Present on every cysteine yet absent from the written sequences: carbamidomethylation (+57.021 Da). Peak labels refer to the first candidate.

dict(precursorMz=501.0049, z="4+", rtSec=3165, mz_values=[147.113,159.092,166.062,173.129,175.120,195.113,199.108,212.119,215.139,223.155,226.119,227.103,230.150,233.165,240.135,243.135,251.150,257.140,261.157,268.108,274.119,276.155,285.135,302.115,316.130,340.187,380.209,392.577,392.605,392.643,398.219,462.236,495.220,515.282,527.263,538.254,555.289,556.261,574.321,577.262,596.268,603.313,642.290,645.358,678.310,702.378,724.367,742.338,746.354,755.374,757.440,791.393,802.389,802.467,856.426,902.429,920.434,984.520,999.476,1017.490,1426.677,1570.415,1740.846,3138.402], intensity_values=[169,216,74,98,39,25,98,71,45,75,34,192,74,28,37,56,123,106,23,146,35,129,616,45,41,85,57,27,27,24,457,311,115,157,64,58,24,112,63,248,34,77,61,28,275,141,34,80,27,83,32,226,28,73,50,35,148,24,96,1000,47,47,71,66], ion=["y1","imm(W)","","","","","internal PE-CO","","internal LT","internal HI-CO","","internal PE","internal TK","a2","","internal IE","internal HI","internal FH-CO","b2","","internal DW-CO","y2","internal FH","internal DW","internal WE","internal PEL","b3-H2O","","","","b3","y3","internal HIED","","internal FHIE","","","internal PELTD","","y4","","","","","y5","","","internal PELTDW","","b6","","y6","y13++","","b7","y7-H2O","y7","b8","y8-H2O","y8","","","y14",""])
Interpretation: LFHIEDTKPELTDWEK
ID confidence: 0.99
PTMs: none
Formula: C92H137N21O29
Calculated mass: 1999.9891 Da
Matched intensity: 78%
Cleavages seen: 12 of 15
Source protein: CTP synthase (pyrG, A0A0B7GX09)
Residues: 265-280
Observed mass: 1999.990 Da
Order not shown by the fragments: L1-F2, I4-D6

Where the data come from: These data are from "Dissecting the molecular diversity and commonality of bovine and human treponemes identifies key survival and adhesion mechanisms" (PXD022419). Recorded for this sample: organism: Treponema phagedenis; material: cell pellet. Peptides were generated by digestion with trypsin. MS/MS acquired on Q Exactive.